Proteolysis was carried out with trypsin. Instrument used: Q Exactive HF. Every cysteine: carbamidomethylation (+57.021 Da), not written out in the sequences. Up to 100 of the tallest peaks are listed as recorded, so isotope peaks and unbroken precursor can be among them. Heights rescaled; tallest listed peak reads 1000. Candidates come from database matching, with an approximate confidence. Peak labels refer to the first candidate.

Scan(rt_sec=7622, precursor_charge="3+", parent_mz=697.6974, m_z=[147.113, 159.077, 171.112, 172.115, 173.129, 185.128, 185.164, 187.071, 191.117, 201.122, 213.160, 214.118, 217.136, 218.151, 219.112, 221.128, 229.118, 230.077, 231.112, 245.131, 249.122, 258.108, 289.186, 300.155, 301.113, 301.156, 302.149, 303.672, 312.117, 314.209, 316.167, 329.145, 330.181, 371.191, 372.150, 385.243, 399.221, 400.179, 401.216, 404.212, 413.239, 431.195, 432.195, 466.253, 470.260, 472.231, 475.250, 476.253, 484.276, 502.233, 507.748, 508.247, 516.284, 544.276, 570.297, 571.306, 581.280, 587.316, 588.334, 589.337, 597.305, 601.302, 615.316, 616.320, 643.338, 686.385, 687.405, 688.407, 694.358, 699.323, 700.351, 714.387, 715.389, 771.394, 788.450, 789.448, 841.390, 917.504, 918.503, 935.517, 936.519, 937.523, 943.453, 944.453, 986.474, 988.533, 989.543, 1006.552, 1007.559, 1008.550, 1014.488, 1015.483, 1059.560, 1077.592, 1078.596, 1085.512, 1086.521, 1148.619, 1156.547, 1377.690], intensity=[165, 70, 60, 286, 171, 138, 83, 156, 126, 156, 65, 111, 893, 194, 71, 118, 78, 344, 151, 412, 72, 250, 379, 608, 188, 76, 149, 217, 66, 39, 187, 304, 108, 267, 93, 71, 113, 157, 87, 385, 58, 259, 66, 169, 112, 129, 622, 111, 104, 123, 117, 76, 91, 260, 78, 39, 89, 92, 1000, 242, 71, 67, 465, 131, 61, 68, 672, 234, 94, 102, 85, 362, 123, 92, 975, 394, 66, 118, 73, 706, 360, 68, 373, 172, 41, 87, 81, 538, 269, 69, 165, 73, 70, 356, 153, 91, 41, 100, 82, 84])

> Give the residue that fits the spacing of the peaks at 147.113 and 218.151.
They sit 71.038 apart, and that matches alanine (A) (residue mass 71.037).

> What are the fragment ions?
147.113 [y1], 218.151 [y2], 289.186 [y3], 404.212 [y4], 475.250 [y5], 588.334 [y6], 687.405 [y7], 788.450 [y8], 935.517 [y9], 1006.552 [y10], 1077.592 [y11], 1148.619 [y12], 1377.690 [y14], 616.320 [y19 3+], 245.131 [b2], 316.167 [b3], 431.195 [b4], 544.276 [b5], 615.316 [b6], 714.387 [b7], 943.453 [b9], 1014.488 [b10], 201.122 [y2-NH3], 917.504 [y9-H2O], 988.533 [y10-H2O], 597.305 [b6-H2O], 217.136 [a2], 516.284 [a5], 686.385 [a7], 159.077 [int. AD-CO], 171.112 [int. AV], 185.128 [int. LA], 185.164 [int. VL-CO], 187.071 [int. AD], 191.117 [int. AF-CO], 213.160 [int. VL], 214.118 [int. VN], 219.112 [int. AF], 221.128 [int. FT-CO], 229.118 [int. DL], 230.077 [int. ND], 231.112 [int. FT-H2O], 249.122 [int. FT], 258.108 [int. DAA], 300.155 [int. LAD], 301.113 [int. NDA], 314.209 [int. TVL], 329.145 [int. VND], 371.191 [int. ADLA], 372.150 [int. NDAA], 385.243 [int. TVLA], 399.221 [int. DLAV], 400.179 [int. AVND], 413.239 [int. LADL], 301.156 [int. LAD 13C], 432.195 [b4 13C], 476.253 [y5 13C], 589.337 [y6 13C], 688.407 [y7 13C], 715.389 [b7 13C], 789.448 [y8 13C], 918.503 [y9-H2O 13C], 936.519 [y9 13C], 937.523 [y9 13C2], 944.453 [b9 13C], 989.543 [y10-H2O 13C], 1007.559 [y10 13C], 1015.483 [b10 13C], 1078.596 [y11 13C]

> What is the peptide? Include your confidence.
MLADLAVNDAAAFTVLADAAK, probability 99%